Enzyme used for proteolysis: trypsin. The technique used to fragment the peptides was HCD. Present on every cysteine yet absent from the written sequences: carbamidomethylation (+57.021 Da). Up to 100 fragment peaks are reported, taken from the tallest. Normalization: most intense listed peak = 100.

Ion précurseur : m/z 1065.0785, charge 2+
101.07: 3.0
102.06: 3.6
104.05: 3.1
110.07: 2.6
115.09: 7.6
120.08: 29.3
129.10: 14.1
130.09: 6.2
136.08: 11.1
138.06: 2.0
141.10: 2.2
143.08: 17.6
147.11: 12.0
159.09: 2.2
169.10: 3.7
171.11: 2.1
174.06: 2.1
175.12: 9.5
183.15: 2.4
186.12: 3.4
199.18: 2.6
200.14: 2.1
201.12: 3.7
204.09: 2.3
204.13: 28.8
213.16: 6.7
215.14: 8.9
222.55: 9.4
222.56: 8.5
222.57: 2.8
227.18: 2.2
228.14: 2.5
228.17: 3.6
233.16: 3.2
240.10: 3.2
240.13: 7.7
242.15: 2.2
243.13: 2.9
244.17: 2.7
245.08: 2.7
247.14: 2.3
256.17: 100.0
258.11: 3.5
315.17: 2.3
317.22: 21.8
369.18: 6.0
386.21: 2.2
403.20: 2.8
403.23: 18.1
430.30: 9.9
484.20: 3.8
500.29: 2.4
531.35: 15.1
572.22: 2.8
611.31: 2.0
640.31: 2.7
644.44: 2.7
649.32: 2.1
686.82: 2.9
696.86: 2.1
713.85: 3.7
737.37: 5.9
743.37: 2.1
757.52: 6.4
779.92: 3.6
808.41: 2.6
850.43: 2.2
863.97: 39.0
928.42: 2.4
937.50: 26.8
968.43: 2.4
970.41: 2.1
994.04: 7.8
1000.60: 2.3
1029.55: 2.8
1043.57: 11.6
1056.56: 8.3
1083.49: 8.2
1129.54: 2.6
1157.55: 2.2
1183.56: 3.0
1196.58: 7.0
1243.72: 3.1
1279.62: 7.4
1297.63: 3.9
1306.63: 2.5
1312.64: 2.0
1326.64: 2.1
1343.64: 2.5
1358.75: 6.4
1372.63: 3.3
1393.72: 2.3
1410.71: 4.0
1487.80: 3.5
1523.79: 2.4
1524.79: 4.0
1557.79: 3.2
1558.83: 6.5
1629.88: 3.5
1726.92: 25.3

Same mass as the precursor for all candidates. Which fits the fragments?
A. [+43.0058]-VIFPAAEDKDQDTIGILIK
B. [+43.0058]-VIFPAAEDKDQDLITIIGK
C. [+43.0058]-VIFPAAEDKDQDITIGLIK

B - [+43.0058]-VIFPAAEDKDQDLITIIGK. Compare the matched b and y ions: 20 for A, 27 for B and 24 for C.

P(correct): 0.99
Peaks accounted for: 101.07 [immonium Q]; 102.06 [immonium E]; 115.09 [a1]; 120.08 [immonium F]; 129.10 [y1-H2O]; 130.09 [y1-NH3]; 141.10 [internal PA-CO]; 143.08 [b1]; 147.11 [y1]; 169.10 [internal PA]; 171.11 [internal IG]; 186.12 [y2-H2O]; 199.18 [internal LI-CO]; 204.13 [y2]; 215.14 [internal IT]; 227.18 [internal LI]; 228.17 [a2]; 240.13 [internal PAA]; 245.08 [internal ED]; 256.17 [b2]; 317.22 [y3]; 369.18 [internal PAAE]; 403.23 [b3]; 430.30 [y4]; 484.20 [internal PAAED]; 500.29 [b4]; 531.35 [y5]; 644.44 [y6]; 686.82 [b12²⁺]; 743.37 [b13²⁺]; 757.52 [y7]; 779.92 [y14²⁺]; 850.43 [b15²⁺]; 863.97 [y16²⁺]; 937.50 [y17²⁺]; 994.04 [y18²⁺]; 1000.60 [y9]; 1056.56 [prec-NH3²⁺]; 1129.54 [b10]; 1243.72 [y11]; 1358.75 [y12]; 1372.63 [b12]; 1487.80 [y13]; 1558.83 [y14]; 1629.88 [y15]; 1726.92 [y16]